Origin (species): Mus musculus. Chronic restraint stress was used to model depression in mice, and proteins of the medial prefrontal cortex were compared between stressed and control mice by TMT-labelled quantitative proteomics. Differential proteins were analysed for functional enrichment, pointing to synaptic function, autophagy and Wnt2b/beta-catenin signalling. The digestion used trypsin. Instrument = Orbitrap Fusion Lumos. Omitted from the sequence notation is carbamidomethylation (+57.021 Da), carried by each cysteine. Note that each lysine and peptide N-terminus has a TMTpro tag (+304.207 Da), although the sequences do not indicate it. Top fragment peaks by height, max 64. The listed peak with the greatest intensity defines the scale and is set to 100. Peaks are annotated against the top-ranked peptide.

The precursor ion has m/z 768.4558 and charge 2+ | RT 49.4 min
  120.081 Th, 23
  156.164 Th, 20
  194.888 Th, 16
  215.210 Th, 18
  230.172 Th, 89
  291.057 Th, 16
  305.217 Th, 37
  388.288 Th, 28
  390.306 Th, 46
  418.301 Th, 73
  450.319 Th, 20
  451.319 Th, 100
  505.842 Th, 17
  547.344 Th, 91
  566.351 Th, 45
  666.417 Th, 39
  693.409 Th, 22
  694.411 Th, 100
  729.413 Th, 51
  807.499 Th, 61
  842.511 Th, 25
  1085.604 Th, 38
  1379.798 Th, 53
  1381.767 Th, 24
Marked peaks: y1 +K = 451.319, y2 +D = 566.351, y3 +Y = 729.413, b1 +L = 418.301, b2 +E = 547.344, b3 +F = 694.411, b4 +L = 807.499, a1 = 390.306, a3 = 666.417, imm. F = 120.081, tag ion = 305.217
Peptide call: LEFLYDK
Probability: 99%
PTMs: only the fixed ones | Calculated monoisotopic mass: 1534.8892 Da | Share of listed intensity explained: 63% | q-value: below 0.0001 | Measured neutral mass: 1534.897 Da